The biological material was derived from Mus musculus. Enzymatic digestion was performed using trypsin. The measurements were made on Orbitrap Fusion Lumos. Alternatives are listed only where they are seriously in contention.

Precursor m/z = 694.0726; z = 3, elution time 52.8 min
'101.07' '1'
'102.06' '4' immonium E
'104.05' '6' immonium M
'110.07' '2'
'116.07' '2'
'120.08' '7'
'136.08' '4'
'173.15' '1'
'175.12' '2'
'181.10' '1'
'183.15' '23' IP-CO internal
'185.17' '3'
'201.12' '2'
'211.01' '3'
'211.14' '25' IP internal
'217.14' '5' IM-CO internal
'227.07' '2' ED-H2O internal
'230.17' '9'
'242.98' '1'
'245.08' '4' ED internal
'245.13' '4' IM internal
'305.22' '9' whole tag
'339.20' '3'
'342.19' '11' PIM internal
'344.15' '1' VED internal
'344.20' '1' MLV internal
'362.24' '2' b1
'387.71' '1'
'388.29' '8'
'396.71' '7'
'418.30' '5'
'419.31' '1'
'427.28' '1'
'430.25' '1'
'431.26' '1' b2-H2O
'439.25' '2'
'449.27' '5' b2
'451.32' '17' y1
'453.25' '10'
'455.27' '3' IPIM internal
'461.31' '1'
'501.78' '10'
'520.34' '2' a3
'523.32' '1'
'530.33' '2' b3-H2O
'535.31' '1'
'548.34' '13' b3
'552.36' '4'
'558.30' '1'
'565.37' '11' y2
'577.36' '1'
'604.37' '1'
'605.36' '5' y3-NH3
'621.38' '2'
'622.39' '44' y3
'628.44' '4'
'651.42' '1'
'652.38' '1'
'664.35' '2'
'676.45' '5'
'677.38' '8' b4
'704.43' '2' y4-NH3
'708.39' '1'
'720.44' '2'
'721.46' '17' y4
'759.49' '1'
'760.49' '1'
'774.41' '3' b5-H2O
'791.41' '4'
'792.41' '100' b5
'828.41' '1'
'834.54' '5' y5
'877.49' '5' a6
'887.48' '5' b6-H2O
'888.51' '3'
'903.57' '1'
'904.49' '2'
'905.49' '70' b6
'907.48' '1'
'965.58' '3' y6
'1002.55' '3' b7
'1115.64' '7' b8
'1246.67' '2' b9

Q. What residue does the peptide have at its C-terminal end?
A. K, that is, lysine.

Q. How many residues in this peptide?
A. Length: 14 residues.

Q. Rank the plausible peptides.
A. [TMTpro]-GSVEDIPIMLVGNK[TMTpro]
P(correct): 99%

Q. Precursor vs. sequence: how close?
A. Taking 694.0704 as the calculated m/z, the error equals +3.1 ppm.